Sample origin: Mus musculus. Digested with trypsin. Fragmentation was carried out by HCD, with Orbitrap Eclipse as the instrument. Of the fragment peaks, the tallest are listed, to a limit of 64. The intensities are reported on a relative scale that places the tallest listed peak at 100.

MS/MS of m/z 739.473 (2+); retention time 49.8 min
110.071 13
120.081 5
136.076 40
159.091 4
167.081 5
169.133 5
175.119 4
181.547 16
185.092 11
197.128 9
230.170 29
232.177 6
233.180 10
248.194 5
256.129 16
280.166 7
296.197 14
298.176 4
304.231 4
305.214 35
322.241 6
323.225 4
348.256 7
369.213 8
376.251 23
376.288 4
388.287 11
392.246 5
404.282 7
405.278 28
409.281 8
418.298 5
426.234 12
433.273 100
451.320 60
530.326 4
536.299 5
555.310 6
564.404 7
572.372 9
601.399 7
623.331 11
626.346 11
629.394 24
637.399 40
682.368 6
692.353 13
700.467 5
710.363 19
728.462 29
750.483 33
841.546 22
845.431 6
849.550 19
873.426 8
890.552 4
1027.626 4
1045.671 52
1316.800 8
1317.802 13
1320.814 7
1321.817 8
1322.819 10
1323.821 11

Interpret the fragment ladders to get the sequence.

Precursor m/z = 739.473, charge = 2+, neutral mass = 1476.931 Da.

Take water plus a proton (19.018) as the start and read the y series from the C-terminus:
y1 451.320: +432.302 = K(+304.21)
y2 637.399: +186.079 = W
y3 750.483: +113.084 = L/I
y4 849.550: +99.067 = V
y6 1045.671: +196.121 = tentatively P + V, order unknown
The gap from the last y ion to the whole peptide (MH+) is 432.27, which corresponds to Q with the terminal +304.21

From the N-terminus, the b series, with one proton (1.007) as its origin:
b1 433.273: +432.266 = Q with the terminal +304.21
b2 530.326: +97.053 = P
b3 629.394: +99.068 = V
b4 728.462: +99.068 = V
b5 841.546: +113.084 = L/I
b6 1027.626: +186.080 = W
From the last b ion up to MH+ less water: 432.30 = K(+304.21)

Peptide: [+304.2071]-QPVVLWK[+304.2071] | calculated mass: 1476.931 Da. The steps do not tell L from I, so the letters chosen there are not shown by the ladders.

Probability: 99%
Peak identities:
159.091 → Imm-W
169.133 → int(PV-28)
197.128 → int(PV)
296.197 → int(PVV)
305.214 → cleaved tag
405.278 → a1
409.281 → int(PVVL)
433.273 → b1
451.320 → y1
530.326 → b2
601.399 → a3
629.394 → b3
637.399 → y2
700.467 → a4
728.462 → b4
750.483 → y3
841.546 → b5
849.550 → y4
1027.626 → b6
1045.671 → y6